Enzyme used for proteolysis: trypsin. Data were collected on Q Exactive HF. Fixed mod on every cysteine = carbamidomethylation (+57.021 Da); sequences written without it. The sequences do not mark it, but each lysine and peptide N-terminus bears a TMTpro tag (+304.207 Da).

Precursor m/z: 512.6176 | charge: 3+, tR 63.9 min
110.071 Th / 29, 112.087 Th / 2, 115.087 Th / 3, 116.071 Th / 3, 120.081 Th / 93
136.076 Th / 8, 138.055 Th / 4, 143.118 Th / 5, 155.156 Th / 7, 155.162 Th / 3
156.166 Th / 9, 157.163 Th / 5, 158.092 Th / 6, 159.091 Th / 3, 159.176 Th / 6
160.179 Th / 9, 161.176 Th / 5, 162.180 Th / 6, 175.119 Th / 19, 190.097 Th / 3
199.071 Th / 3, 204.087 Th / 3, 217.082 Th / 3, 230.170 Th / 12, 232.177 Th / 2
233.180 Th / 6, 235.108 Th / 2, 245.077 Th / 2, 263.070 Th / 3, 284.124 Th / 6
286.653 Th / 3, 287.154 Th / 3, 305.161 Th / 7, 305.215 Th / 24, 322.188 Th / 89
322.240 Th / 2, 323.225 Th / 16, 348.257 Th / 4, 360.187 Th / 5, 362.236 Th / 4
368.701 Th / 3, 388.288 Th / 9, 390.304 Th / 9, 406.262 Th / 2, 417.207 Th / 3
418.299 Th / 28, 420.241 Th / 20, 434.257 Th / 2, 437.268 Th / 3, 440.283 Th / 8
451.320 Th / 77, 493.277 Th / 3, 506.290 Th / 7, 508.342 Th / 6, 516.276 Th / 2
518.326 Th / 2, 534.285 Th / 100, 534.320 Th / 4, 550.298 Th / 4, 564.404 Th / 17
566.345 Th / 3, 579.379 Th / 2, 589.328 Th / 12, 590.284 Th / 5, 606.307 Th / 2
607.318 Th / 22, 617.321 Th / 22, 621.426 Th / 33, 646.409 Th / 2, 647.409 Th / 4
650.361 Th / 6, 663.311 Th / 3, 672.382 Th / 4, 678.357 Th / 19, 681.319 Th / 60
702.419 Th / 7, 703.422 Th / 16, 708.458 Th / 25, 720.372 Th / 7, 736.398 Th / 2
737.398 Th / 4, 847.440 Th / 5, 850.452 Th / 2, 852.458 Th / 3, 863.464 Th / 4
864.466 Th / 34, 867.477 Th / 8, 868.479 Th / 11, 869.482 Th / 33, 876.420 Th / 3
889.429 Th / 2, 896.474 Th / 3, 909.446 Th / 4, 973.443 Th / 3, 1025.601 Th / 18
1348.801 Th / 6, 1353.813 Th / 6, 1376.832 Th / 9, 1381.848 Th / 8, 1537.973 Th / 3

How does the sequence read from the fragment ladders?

The neutral mass of the precursor (m/z 512.6176, 3+) is 1534.831 Da.

With water plus a proton (19.018) as the starting point, the y ladder from the C-terminus reads:
y1 451.320: +432.302 = K(+304.21)
y2 564.404: +113.084 = L/I
y3 621.426: +57.022 = G
y4 708.458: +87.032 = S
The gap from the last y ion to the whole peptide (MH+) is 827.38, which corresponds to residues not identified by this step

b series, reading in from the N-terminus, initial value a proton (1.007):
b1 420.241: +419.234 = D with the terminal +304.21
b2 534.285: +114.044 = N
b3 681.319: +147.034 = M(+15.99)

From b 681.319, y 708.458 and the neutral mass: 147.07 = F

Calculated mass 1534.831 Da; matched peptide DNM[+15.9949]FSGLK. These steps cannot tell L from I.

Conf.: firm
Annotation: y1 at 451.320, y2 at 564.404, y3 at 621.426, y4 at 708.458, b1 at 420.241, b2 at 534.285, b3 at 681.319, y7-17^2 at 550.298, b2-18 at 516.276, b3-64 at 617.321, b3-18 at 663.311, a2 at 506.290, imm F at 120.081, intact tag at 305.215